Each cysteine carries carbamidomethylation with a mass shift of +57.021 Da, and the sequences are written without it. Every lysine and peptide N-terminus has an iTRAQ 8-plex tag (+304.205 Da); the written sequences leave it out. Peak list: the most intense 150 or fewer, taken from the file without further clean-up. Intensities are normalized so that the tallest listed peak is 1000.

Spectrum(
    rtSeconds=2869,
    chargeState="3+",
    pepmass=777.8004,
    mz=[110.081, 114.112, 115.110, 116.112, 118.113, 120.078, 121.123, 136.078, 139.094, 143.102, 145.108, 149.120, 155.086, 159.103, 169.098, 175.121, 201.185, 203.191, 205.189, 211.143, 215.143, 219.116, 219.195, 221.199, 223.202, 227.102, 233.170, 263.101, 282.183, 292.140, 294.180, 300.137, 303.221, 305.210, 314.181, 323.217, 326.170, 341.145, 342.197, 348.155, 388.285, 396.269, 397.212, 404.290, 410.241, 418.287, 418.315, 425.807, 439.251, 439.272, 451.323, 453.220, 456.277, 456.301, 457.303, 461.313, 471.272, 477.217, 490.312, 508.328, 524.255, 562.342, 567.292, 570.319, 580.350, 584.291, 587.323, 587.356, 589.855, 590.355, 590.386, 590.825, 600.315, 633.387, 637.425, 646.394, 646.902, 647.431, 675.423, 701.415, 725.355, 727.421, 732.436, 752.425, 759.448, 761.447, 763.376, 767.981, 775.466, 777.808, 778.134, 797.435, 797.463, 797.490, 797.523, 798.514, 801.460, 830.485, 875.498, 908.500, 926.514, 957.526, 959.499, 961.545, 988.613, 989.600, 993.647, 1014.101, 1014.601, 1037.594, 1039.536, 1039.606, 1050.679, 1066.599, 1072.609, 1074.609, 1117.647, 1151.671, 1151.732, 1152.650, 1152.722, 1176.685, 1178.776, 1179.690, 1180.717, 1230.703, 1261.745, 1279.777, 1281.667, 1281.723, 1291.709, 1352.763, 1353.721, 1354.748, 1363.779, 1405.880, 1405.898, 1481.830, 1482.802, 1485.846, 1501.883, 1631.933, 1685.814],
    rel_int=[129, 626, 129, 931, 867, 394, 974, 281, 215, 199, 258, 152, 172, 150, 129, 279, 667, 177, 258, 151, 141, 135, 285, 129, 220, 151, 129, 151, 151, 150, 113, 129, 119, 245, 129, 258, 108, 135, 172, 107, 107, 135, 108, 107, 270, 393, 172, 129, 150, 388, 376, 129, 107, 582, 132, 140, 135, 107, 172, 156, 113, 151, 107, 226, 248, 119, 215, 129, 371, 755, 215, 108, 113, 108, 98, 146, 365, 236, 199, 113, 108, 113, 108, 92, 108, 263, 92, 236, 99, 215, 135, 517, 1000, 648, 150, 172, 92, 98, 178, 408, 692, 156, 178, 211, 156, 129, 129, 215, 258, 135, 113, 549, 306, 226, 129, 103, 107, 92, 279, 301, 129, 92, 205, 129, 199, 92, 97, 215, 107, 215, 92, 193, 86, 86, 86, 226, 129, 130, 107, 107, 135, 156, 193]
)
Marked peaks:
reporter ion 114.112
reporter ion 115.110
reporter ion 116.112
reporter ion 118.113
y1 175.121
int. PAI 282.183
int. MPA 300.137
y6-NH3^2 342.197
b2^2 425.807
y4-NH3 439.272
y4 456.301
y4 M+1 457.303
y5-NH3 570.319
y5 587.323
b5^2 590.355
int. KEA 633.387
b6^2 646.902
b8-NH3^2 759.448
b8^2 767.981
p^3 777.808
y7 797.463
y8-H2O 908.500
y8 926.514
b13-NH3^2 1014.101
b13-NH3^2 M+1 1014.601
y9 1039.606
b4 1050.679
y11 1281.723
y12 1352.763
b7 1405.880
y13 1481.830
Leading candidate: LKEAELLEPLMPAIR
Chance of being right: 99%
Modifications: only the fixed ones | Molecular formula: C92[13C]14H183N25[15N]2O28S | Calculated monoisotopic mass: 2330.3857 Da | Error: -2.7 ppm | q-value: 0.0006 | Observed mass: 2330.379 Da | Order not shown by the fragments: L1-K2, P9-L10, P12-I14

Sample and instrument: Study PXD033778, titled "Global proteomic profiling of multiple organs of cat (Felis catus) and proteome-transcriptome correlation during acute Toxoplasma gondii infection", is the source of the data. The sample comes from Felis catus. Proteolysis was carried out with trypsin. The data come from TripleTOF 5600.